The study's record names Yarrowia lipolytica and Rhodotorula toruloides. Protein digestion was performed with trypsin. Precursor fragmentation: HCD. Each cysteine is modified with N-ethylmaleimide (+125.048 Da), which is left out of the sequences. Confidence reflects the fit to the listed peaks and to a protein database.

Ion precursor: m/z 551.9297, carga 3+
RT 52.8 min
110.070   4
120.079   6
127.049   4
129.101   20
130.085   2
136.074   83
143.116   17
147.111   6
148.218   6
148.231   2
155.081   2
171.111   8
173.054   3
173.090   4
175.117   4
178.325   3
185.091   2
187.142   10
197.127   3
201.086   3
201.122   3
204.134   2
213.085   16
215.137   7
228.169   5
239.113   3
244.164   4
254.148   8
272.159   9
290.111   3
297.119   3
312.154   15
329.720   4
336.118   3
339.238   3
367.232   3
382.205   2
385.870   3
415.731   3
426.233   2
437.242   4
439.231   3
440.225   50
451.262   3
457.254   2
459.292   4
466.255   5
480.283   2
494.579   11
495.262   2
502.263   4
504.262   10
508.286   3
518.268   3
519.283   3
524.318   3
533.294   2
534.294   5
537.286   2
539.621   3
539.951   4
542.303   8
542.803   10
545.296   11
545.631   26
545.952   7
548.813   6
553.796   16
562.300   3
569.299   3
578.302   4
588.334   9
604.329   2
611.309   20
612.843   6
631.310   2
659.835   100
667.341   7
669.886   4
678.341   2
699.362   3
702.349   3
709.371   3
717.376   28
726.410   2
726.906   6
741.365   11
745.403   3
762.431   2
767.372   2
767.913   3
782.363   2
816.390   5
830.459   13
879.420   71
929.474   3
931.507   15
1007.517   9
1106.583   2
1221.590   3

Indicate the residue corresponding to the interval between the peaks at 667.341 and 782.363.
For a gap of 115.022, the match is aspartate (D), with residue mass 115.027.

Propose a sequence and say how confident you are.
GDYPDVKPDDLTRY, 0.99

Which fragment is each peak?
136.07 = immonium Y, 173.05 = b2, 185.09 = internal PD-CO, 187.14 = internal LT-CO, 197.13 = internal LT-H2O, 213.09 = internal PD, 215.14 = internal LT, 228.17 = internal VK, 312.15 = internal PDV, 336.12 = b3, 439.23 = y3, 440.23 = y11+++, 494.58 = y12+++, 495.26 = y8-H2O++, 504.26 = y8++, 553.80 = y9++, 611.31 = y10++, 659.84 = y11++, 667.34 = y5, 741.37 = y12++, 782.36 = y6, 879.42 = y7, 1007.52 = y8, 1106.58 = y9